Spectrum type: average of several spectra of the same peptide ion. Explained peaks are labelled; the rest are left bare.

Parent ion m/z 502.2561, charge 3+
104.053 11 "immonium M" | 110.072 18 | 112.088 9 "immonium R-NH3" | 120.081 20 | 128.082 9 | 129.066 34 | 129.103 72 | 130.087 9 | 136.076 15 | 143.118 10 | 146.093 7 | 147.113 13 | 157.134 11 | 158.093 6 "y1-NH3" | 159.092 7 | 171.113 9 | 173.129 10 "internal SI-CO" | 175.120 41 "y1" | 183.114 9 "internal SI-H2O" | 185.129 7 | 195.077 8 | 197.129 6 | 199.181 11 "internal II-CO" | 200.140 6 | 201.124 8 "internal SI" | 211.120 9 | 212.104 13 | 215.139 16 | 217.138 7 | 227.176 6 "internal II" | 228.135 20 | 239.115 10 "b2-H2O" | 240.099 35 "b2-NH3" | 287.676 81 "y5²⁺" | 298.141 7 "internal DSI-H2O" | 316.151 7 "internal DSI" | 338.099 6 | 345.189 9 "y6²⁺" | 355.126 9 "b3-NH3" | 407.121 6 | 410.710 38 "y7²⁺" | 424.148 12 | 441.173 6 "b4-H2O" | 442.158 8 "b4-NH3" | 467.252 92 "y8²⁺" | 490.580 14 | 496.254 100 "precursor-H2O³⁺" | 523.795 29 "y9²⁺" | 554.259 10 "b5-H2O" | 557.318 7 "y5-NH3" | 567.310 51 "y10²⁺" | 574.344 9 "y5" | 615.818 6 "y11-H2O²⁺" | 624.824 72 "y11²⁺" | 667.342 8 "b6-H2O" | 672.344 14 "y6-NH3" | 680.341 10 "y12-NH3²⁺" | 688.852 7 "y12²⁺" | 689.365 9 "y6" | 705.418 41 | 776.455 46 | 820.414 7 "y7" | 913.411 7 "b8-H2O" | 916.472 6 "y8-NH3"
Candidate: QQDSIIMDAATRR
Match probability: 0.99
Chemical formula: C60H105N21O22S
Matched intensity: 63%
Bonds covered: 9 of 12
Order not shown by the fragments: A9-R12

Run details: The sample was sourced from Escherichia coli. Acquired with HCD fragmentation.